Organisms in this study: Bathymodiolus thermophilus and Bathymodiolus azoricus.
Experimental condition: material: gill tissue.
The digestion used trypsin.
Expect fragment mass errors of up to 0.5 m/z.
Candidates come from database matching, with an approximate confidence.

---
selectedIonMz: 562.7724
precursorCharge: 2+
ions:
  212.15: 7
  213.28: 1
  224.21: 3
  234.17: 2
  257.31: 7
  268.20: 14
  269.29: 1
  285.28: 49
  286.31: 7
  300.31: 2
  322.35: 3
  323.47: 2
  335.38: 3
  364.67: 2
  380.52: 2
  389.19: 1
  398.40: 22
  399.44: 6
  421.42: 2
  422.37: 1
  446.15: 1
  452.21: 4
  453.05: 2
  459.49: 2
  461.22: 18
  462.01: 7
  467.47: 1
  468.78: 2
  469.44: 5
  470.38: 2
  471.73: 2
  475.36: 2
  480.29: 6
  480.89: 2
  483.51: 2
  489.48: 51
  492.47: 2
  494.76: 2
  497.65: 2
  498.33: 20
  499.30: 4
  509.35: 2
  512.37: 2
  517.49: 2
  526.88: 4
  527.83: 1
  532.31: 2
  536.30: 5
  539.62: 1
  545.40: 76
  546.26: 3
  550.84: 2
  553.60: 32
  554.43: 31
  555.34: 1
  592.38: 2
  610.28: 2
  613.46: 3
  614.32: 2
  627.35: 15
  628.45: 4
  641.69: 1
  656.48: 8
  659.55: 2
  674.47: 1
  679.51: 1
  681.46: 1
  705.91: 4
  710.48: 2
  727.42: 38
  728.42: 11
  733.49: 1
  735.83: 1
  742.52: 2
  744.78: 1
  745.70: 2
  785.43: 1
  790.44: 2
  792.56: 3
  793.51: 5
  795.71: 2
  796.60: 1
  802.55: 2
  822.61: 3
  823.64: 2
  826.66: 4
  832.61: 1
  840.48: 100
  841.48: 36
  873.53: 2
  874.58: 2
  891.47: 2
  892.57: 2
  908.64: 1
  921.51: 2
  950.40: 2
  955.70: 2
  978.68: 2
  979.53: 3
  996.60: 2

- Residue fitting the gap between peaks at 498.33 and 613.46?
  That is a gap of 115.13, so it matches aspartate (D) (residue mass 115.03).

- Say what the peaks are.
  {"y2 +SK": 234.17, "y3 +T": 335.38, "y4 +Y": 498.33, "y5 +D": 613.46, "y6 +N": 727.42, "y7 +L": 840.48, "y8++ +H": 489.48, "b2 +FH": 285.28, "b3 +L": 398.40, "b4 +N": 512.37, "b5 +D": 627.35, "b7 +YT": 891.47, "b2-NH3": 268.20, "b7-H2O": 873.53, "p-H2O++": 553.60, "b3 isotope": 399.44, "y4 isotope": 499.30, "b5 isotope": 628.45, "y6 isotope": 728.42, "y7 isotope": 841.48}

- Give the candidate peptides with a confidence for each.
  FHLNDYTSK (prob. 0.99)

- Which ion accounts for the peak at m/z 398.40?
  m/z 398.40 represents b3, namely the first 3 residues (FHL), charge 1+.